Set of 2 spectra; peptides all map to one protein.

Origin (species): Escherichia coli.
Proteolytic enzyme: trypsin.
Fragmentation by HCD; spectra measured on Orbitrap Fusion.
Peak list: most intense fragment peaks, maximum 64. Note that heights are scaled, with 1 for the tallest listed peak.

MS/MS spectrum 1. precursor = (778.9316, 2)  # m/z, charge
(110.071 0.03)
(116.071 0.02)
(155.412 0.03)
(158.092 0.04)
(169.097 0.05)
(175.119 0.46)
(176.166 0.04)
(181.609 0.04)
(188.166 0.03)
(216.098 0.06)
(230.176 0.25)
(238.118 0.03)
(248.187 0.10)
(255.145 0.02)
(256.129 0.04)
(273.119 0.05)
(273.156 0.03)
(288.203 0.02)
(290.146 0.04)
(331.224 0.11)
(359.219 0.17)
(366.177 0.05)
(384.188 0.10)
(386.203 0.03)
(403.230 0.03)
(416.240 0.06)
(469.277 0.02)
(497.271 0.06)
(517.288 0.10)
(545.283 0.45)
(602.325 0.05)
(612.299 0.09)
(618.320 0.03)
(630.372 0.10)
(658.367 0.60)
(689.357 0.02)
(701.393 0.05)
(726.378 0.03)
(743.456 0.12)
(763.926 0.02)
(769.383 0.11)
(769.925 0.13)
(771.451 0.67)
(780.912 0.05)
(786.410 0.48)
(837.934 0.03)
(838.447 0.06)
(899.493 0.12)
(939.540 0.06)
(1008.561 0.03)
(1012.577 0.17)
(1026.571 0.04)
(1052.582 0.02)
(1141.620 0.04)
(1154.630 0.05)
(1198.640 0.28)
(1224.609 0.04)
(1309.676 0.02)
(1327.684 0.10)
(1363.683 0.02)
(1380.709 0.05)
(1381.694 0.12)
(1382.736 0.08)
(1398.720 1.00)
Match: [TMT6plex]-EGELIPASQIDR - confident
Fragment assignments:
  158.09 y1-NH3
  169.10 int PA
  175.12 y1
  216.10 int SQ
  238.12 int PAS-H2O
  256.13 int PAS
  273.12 y2-NH3
  290.15 y2
  384.19 int PASQ
  386.20 y3-NH3
  403.23 y3
  497.27 int PASQI
  612.30 int PASQID
  618.32 y5
  658.37 b4
  689.36 y6
  769.38 y7-NH3
  769.93 precursor-H2O^2
  771.45 b5
  786.41 y7
  899.49 y8
  939.54 b7
  1008.56 b8-H2O
  1012.58 y9
  1026.57 b8
  1141.62 y10
  1154.63 b9
  1198.64 y11
  1382.74 b11

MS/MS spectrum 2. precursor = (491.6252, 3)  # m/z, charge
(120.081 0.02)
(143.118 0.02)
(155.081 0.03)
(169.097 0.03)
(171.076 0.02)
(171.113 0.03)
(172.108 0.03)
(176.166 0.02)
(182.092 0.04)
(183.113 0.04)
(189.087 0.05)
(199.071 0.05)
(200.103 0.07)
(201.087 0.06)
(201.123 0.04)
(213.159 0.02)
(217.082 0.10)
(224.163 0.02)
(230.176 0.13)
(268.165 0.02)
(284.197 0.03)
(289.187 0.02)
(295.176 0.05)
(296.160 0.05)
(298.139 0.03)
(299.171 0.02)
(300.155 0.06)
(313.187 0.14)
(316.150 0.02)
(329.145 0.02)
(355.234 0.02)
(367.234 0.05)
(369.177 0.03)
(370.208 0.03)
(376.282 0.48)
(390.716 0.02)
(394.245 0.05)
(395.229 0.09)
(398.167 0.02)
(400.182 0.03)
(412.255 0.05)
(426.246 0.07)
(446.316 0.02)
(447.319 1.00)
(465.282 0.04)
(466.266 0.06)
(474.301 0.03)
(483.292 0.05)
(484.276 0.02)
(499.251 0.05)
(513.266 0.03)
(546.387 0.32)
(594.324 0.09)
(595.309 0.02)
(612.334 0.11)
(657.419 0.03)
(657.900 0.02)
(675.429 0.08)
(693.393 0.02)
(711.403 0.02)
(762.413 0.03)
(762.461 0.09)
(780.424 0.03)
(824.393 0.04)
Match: QAIVAEVSEVAK[TMT6plex] - confident
Fragment assignments:
  143.12 int VA-CO
  171.11 int VA
  172.11 a2
  182.09 b2-H2O
  189.09 int SE-CO
  199.07 int SE-H2O
  200.10 b2
  201.09 int AE
  213.16 int IV
  217.08 int SE
  224.16 y2^2
  284.20 int AIV
  295.18 b3-H2O
  296.16 b3-NH3
  298.14 int EVS-H2O
  300.16 int VAE
  313.19 b3
  316.15 int EVS
  355.23 int AIVA
  376.28 y1
  394.25 b4-H2O
  395.23 b4-NH3
  412.26 b4
  447.32 y2
  465.28 b5-H2O
  466.27 b5-NH3
  483.29 b5
  546.39 y3
  594.32 b6-H2O
  595.31 b6-NH3
  612.33 b6
  657.42 y4-H2O
  675.43 y4
  693.39 b7-H2O
  711.40 b7
  762.46 y5
  780.42 b8-H2O

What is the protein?
Large ribosomal subunit protein uL10 (rplJ, P0A7J5).

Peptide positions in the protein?
QAIVAEVSEVAK (9-20), EGELIPASQIDR (114-125).

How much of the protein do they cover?
Coverage by residue: 24 of 165 (15%).